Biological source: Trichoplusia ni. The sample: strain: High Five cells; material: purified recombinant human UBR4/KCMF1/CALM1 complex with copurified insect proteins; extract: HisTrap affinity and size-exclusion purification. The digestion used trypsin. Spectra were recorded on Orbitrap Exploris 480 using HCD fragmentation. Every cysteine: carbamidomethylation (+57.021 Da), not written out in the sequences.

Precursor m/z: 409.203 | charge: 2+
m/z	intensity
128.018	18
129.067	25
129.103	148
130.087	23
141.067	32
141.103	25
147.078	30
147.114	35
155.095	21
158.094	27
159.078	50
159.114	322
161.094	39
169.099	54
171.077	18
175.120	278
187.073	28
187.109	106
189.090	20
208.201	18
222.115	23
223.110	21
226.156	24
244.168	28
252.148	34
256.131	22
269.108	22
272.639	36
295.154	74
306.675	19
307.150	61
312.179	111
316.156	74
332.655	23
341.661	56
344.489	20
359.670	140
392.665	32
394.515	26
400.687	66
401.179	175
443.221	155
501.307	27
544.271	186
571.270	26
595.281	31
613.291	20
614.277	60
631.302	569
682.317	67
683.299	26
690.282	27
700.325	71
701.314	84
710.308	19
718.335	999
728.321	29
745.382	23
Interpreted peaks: 158.09: y1-NH3+, 159.11: a2+, 161.09: internal ST-CO, 169.10: b2-H2O+, 171.08: internal ST-H2O, 175.12: y1+, 187.11: b2+, 189.09: internal ST, 256.13: b3-H2O+, 269.11: internal MH, 272.64: y4++, 295.15: y2-NH3+, 307.15: y5-H2O++, 312.18: y2+, 316.16: y5++, 359.67: y6++, 400.69: precursor-NH3++, 443.22: y3+, 544.27: y4+, 613.29: y5-H2O+, 614.28: y5-NH3+, 631.30: y5+, 700.33: y6-H2O+, 701.31: y6-NH3+, 718.34: y6+
Best candidate: VSSTMHR - very high, 99%
Elemental formula: C32H56N12O11S
Intensity explained: 75%
Cleavages seen: 6 of 6
Protein match: Eukaryotic translation initiation factor 3 subunit M (LOC113508254, A0A7E5X1G5)
Protein positions: 335-341
Precursor neutral mass: 816.391 Da